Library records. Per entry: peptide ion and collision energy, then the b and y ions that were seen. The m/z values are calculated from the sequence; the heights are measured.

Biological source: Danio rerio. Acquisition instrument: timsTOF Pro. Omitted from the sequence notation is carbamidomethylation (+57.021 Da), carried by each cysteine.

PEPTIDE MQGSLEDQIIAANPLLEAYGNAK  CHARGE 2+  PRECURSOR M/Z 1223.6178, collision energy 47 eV
mz[260.106] = 71 b2
mz[389.214] = 41 y4
mz[404.160] = 95 b4
mz[517.244] = 16 b5
mz[552.278] = 45 y5
mz[623.315] = 46 y6
mz[646.286] = 70 b6
mz[752.357] = 70 y7
mz[761.313] = 21 b7
mz[865.441] = 16 y8
mz[889.372] = 39 b8
mz[1002.456] = 100 b9
mz[1075.578] = 73 y10
mz[1115.540] = 36 b10
mz[1186.577] = 41 b11
mz[1189.621] = 43 y11
mz[1257.614] = 100 b12
mz[1260.658] = 96 y12
mz[1331.695] = 16 y13

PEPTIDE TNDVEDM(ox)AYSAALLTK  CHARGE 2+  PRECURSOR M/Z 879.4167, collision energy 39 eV
mz[216.098] = 15 b2
mz[248.160] = 23 y2
mz[331.125] = 100 b3
mz[361.245] = 45 y3
mz[430.193] = 61 b4
mz[474.329] = 32 y4
mz[545.366] = 28 y5
mz[559.236] = 16 b5
mz[616.403] = 30 y6
mz[674.263] = 20 b6
mz[703.435] = 36 y7
mz[821.298] = 23 b7
mz[866.498] = 13 y8
mz[892.335] = 20 b8
mz[937.535] = 11 y9
mz[1055.399] = 11 b9
mz[1084.571] = 36 y10
mz[1199.598] = 5 y11
mz[1213.468] = 6 b11
mz[1284.505] = 5 b12
mz[1328.640] = 9 y12
mz[1397.589] = 11 b13

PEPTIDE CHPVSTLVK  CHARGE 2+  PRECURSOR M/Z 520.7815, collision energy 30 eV
mz[246.181] = 13 y2
mz[298.097] = 100 b2
mz[359.265] = 21 y3
mz[395.150] = 14 b3
mz[460.313] = 15 y4
mz[494.218] = 9 b4
mz[547.345] = 13 y5
mz[581.250] = 2 b5
mz[646.413] = 5 y6
mz[682.298] = 5 b6
mz[743.466] = 19 y7
mz[795.382] = 12 b7
mz[880.525] = 8 y8
mz[894.450] = 6 b8

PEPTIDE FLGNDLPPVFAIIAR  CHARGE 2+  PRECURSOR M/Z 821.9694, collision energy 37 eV
mz[246.156] = 9 y2
mz[261.160] = 28 b2
mz[318.181] = 24 b3
mz[359.240] = 26 y3
mz[432.224] = 17 b4
mz[472.324] = 11 y4
mz[543.361] = 33 y5
mz[547.251] = 100 b5
mz[660.335] = 24 b6
mz[690.430] = 25 y6
mz[757.388] = 7 b7
mz[789.498] = 12 y7
mz[854.441] = 2 b8
mz[886.551] = 20 y8
mz[953.509] = 5 b9
mz[983.604] = 28 y9
mz[1096.688] = 16 y10
mz[1100.578] = 6 b10
mz[1171.615] = 6 b11
mz[1211.715] = 29 y11
mz[1284.699] = 2 b12
mz[1325.758] = 10 y12
mz[1382.779] = 9 y13
mz[1397.783] = 2 b13

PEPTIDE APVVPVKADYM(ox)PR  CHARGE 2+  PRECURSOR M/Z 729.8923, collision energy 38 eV
mz[268.166] = 100 b3
mz[272.172] = 20 y2
mz[367.234] = 77 b4
mz[419.207] = 24 y3
mz[464.287] = 15 b5
mz[563.355] = 32 b6
mz[582.270] = 58 y4
mz[691.450] = 29 b7
mz[697.297] = 30 y5
mz[762.487] = 7 b8
mz[768.334] = 45 y6
mz[877.514] = 30 b9
mz[896.429] = 34 y7
mz[995.498] = 19 y8
mz[1092.551] = 68 y9
mz[1187.613] = 9 b11
mz[1387.740] = 13 y12

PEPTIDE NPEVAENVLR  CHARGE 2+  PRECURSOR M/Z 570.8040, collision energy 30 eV
mz[212.103] = 24 b2
mz[288.203] = 30 y2
mz[341.146] = 84 b3
mz[387.271] = 17 y3
mz[440.214] = 23 b4
mz[501.314] = 61 y4
mz[511.251] = 15 b5
mz[630.357] = 59 y5
mz[640.294] = 7 b6
mz[701.394] = 100 y6
mz[800.462] = 12 y7
mz[929.505] = 64 y8

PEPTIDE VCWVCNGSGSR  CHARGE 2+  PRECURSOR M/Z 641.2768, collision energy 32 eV
mz[260.106] = 42 b2
mz[319.172] = 42 y3
mz[406.204] = 36 y4
mz[446.186] = 42 b3
mz[463.226] = 29 y5
mz[545.254] = 16 b4
mz[577.269] = 100 y6
mz[737.299] = 62 y7
mz[836.368] = 56 y8
mz[1022.447] = 17 y9
mz[1182.478] = 18 y10

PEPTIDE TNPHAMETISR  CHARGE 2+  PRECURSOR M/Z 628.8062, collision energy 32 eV
mz[216.098] = 21 b2
mz[262.151] = 8 y2
mz[313.151] = 11 b3
mz[375.235] = 9 y3
mz[450.210] = 10 b4
mz[476.283] = 34 y4
mz[521.247] = 48 b5
mz[605.325] = 31 y5
mz[652.287] = 17 b6
mz[736.366] = 47 y6
mz[781.330] = 7 b7
mz[807.403] = 100 y7
mz[882.377] = 3 b8
mz[944.462] = 7 y8
mz[995.461] = 4 b9
mz[1041.515] = 30 y9

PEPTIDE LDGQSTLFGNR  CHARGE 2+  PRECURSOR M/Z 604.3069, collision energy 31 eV
mz[229.118] = 23 b2
mz[286.140] = 22 b3
mz[289.162] = 17 y2
mz[346.183] = 77 y3
mz[414.198] = 32 b4
mz[493.252] = 100 y4
mz[602.278] = 6 b6
mz[606.336] = 60 y5
mz[707.383] = 50 y6
mz[715.362] = 8 b7
mz[794.416] = 48 y7
mz[862.430] = 22 b8
mz[922.474] = 7 y8
mz[979.496] = 37 y9
mz[1094.522] = 6 y10

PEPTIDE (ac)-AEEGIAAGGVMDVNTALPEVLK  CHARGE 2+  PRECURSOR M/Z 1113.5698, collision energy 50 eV
mz[243.098] = 4 b2
mz[260.197] = 4 y2
mz[359.265] = 7 y3
mz[372.140] = 18 b3
mz[429.162] = 100 b4
mz[488.308] = 4 y4
mz[542.246] = 47 b5
mz[585.361] = 89 y5
mz[613.283] = 72 b6
mz[684.320] = 21 b7
mz[698.445] = 9 y6
mz[741.341] = 19 b8
mz[769.482] = 10 y7
mz[798.363] = 40 b9
mz[870.529] = 8 y8
mz[897.431] = 13 b10
mz[984.572] = 14 y9
mz[1028.472] = 5 b11
mz[1083.641] = 8 y10
mz[1143.499] = 1 b12
mz[1198.668] = 10 y11
mz[1242.567] = 4 b13
mz[1329.708] = 2 y12
mz[1356.610] = 4 b14
mz[1428.777] = 1 y13
mz[1457.658] = 1 b15
mz[1485.798] = 1 y14
mz[1542.820] = 4 y15
mz[1613.857] = 1 y16
mz[1684.894] = 3 y17